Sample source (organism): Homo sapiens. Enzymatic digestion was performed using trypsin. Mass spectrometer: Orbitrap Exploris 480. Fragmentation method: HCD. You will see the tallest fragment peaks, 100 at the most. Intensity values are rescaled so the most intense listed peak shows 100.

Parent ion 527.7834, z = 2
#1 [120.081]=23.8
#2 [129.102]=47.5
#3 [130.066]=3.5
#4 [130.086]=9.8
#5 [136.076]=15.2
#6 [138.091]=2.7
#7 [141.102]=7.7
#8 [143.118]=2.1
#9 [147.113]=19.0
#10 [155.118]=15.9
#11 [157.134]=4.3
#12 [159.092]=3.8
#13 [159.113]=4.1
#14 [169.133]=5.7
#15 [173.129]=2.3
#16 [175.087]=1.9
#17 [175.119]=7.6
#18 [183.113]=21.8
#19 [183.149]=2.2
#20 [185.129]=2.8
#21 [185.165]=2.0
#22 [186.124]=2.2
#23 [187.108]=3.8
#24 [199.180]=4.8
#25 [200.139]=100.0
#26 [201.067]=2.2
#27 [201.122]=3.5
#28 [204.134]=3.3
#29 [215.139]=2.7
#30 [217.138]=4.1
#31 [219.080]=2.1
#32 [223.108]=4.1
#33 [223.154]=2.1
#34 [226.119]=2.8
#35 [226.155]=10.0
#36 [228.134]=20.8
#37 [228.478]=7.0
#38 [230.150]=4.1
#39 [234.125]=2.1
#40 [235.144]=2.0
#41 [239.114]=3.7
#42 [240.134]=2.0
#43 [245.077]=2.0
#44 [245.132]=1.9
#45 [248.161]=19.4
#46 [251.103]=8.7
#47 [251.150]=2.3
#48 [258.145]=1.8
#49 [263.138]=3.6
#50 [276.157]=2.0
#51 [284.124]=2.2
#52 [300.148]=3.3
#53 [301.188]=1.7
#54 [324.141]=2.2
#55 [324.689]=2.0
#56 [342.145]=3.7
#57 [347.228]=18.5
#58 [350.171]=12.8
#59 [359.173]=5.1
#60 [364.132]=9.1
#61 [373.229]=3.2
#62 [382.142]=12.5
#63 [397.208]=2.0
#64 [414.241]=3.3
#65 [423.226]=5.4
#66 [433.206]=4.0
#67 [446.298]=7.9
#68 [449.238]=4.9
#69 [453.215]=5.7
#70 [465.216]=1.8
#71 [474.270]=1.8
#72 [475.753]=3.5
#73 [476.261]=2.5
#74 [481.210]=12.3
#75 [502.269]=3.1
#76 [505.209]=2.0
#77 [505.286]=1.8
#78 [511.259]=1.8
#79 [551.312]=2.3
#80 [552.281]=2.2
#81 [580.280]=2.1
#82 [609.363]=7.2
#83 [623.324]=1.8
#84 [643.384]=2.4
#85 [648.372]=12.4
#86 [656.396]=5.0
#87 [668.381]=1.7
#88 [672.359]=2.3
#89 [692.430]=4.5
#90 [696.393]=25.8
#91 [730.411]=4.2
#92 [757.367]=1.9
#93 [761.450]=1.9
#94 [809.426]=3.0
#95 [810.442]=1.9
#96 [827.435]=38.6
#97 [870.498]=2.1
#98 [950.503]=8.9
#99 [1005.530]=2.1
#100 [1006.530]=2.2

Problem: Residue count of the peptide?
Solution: Residue count: 9.

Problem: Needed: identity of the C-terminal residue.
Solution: Lysine, K.

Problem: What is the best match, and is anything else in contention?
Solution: NLMSYVVTK
Conf.: secure, 99%
Close rivals: none found

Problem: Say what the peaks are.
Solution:
a2: 200.14
y1-H2O: 129.10
y7: 827.44
y6: 696.39
internal VT-H2O: 183.11
b2: 228.13
y2: 248.16
y1: 147.11
y3: 347.23
immonium Y: 136.08
internal SYV: 350.17
internal MSY: 382.14
internal MSYV: 481.21
y1-NH3: 130.09
internal MSY-H2O: 364.13
internal SY: 251.10
y4: 446.30
y5: 609.36
b3: 359.17
internal SYVV: 449.24
internal LM-CO: 217.14
y2-H2O: 230.15
internal SY-CO: 223.11
b3-NH3: 342.15
internal YV: 263.14
internal VT: 201.12
y7-H2O: 809.43
y4-NH3++: 215.14
internal VT-CO: 173.13
internal MS-H2O: 201.07
internal MS: 219.08
internal YV-CO: 235.14
internal LM: 245.13

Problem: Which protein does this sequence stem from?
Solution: LETM1 domain-containing protein 1 (LETMD1, Q6P1Q0), residues 55 to 63.